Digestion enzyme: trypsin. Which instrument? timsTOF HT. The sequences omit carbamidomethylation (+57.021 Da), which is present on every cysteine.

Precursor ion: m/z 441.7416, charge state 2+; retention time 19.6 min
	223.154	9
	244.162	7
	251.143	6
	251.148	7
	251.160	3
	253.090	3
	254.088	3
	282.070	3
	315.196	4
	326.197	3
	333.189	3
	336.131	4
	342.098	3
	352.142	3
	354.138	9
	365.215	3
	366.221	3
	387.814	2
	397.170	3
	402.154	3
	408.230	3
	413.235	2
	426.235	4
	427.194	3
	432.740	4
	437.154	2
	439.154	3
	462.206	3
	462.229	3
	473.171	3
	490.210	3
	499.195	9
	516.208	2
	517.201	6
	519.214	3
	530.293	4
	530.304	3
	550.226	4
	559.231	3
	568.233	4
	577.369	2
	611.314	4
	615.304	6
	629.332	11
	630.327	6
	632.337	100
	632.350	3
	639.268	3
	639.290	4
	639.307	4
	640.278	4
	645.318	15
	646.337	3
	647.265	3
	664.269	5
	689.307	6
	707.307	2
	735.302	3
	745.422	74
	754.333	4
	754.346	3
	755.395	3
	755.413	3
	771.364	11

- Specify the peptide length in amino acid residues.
  8 amino acid residues.

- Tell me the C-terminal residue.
  It is arginine (R).

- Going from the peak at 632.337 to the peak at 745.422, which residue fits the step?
  The difference is 113.085, which corresponds to leucine or isoleucine (L/I), residue mass 113.084.

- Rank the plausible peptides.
  HLGIEASR
Certainty: 90%

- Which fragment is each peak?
  223.15 (a2); 251.15 (b2); 333.19 (y3); 432.74 (p-H2O++); 462.23 (y4); 615.30 (y6-NH3); 632.34 (y6); 745.42 (y7)

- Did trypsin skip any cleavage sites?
  There are none.

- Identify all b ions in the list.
  b2.

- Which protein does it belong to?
  DNA-directed RNA polymerase subunit Rpo1C (rpo1C, A0ABY6HP60), residues 289 to 296.